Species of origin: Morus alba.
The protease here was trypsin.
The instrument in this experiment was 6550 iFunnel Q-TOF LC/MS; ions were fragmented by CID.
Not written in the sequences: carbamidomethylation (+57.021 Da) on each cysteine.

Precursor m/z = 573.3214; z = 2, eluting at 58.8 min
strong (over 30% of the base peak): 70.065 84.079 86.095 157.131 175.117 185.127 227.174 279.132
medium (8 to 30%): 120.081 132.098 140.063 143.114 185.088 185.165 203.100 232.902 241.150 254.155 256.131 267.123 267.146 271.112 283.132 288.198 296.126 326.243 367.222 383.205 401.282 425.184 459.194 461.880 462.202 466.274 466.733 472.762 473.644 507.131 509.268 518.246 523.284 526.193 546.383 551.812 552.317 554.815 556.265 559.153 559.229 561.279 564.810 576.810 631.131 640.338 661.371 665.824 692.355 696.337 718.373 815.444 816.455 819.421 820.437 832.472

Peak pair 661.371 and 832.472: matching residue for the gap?
That is a gap of 171.101, so it matches lysine (K) with carbamylation (residue mass 171.101).

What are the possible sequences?
ALEK(+43.01)EMLLR (confidence 90%)

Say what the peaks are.
- 157.13: a2
- 86.10: immonium L/I
- 185.13: b2
- 175.12: y1
- 661.37: y5
- 288.20: y2
- 401.28: y3
- 832.47: y6
- 564.81: parent-NH3²⁺
- 815.44: y6-NH3